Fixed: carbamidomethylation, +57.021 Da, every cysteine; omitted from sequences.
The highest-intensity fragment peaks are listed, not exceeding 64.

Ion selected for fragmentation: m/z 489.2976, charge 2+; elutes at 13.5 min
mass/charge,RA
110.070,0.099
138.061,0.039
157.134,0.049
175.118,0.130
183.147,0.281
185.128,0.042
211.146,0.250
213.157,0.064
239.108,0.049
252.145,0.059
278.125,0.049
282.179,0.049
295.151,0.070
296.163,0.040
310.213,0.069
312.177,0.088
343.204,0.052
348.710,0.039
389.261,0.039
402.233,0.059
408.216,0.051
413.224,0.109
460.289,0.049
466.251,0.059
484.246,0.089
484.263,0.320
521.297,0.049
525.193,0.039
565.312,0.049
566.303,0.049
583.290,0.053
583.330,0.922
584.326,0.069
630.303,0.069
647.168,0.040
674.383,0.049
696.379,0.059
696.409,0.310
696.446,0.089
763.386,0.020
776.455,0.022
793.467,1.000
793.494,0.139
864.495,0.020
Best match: LAPIVATHR
How sure: secure
Lower-ranked matches: nothing close
PTMs: none
Theoretical neutral mass: 976.5818 Da
Precursor error: -1.2 ppm
Explained intensity: 66%
Backbone bonds with an ion: 8 of 8
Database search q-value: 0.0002
Order taken from the database: none
Marked peaks:
110.070  H immonium
157.134  a2+
175.118  y1+
185.128  b2+
213.157  int(IV)
282.179  b3+
295.151  y2-NH3+
310.213  int(PIV)
312.177  y2+
348.710  y6++
413.224  y3+
466.251  y4-H2O+
484.263  y4+
565.312  y5-H2O+
566.303  y5-NH3+
583.330  y5+
696.409  y6+
793.467  y7+
864.495  y8+

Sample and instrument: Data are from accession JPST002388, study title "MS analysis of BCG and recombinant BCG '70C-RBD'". Sample conditions: organism: Mycobacterium bovis BCG; medium: Sauton medium; extract: SDS-PAGE gel band, in-gel trypsin digest. Proteins were digested with trypsin. Analysis was carried out on TripleTOF 5600.